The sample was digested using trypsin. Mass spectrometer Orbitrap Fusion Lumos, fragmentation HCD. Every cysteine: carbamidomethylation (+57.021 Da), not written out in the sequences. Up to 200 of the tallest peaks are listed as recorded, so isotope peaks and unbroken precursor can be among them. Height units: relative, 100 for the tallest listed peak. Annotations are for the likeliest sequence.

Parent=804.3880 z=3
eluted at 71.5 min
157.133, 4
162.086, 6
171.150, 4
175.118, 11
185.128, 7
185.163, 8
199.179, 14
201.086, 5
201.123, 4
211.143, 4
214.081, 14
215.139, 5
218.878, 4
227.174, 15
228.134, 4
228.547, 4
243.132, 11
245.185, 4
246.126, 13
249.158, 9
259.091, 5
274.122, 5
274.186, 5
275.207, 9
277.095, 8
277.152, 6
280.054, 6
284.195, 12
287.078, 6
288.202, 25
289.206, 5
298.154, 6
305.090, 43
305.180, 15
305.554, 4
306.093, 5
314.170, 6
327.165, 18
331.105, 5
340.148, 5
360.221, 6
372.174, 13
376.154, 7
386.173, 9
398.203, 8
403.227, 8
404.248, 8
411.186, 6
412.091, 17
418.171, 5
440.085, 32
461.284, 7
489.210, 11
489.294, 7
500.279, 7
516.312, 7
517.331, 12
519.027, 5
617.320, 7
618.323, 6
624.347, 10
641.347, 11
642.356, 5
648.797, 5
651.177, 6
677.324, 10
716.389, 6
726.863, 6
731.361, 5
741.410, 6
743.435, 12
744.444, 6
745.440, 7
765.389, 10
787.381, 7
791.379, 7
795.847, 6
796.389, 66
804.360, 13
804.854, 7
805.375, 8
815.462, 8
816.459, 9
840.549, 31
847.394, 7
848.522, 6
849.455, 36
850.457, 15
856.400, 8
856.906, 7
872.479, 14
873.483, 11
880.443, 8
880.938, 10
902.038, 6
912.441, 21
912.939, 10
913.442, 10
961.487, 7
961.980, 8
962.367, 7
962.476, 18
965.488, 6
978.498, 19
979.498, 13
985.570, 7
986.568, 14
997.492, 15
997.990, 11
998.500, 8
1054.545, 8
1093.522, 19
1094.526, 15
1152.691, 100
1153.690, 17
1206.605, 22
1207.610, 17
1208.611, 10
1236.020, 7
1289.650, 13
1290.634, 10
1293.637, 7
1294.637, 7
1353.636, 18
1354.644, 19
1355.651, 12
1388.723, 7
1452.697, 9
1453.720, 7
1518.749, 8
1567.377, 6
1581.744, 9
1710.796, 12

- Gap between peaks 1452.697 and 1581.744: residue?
  Difference 129.047, in line with glutamate (E) (residue mass 129.043).

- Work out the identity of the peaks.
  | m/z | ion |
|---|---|
| 275.21 | y2 |
| 461.28 | y3 |
| 624.35 | y4 |
| 849.46 | y6 |
| 978.50 | y7 |
| 1093.52 | y8 |
| 1206.61 | y9 |
| 1353.64 | y10 |
| 677.32 | y10^2 |
| 1452.70 | y11 |
| 726.86 | y11^2 |
| 1581.74 | y12 |
| 791.38 | y12^2 |
| 1710.80 | y13 |
| 912.44 | y14^2 |
| 997.49 | y16^2 |
| 305.09 | b3 |
| 418.17 | b4 |
| 489.21 | b5 |
| 1289.65 | y10-64 |
| 847.39 | y13-17^2 |
| 880.44 | y14-64^2 |
| 965.49 | y16-64^2 |
| 287.08 | b3-18 |
| 277.10 | a3 |
| 284.20 | int LAV |
| 372.17 | int IEE |
| 376.15 | int EVM[Oxidation] |
| 306.09 | b3 isotope |
| 850.46 | y6 isotope |
| 880.94 | y14-64^2 isotope |
| 912.94 | y14^2 isotope |
| 913.44 | y14^2 2nd isotope |
| 979.50 | y7 isotope |
| 997.99 | y16^2 isotope |
| 998.50 | y16^2 2nd isotope |
| 1094.53 | y8 isotope |
| 1207.61 | y9 isotope |
| 1208.61 | y9 2nd isotope |
| 1354.64 | y10 isotope |
| 1355.65 | y10 2nd isotope |

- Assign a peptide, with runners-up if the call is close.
  SGCLAVIEEVM[Oxidation]LDEPQYWKK 99%

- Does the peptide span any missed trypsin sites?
  Cleavage was missed after K19, for a total of 1.

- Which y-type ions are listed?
  y2, y3, y4, y6, y7, y8, y9, y10, y11, y12, y13, y14 and y16.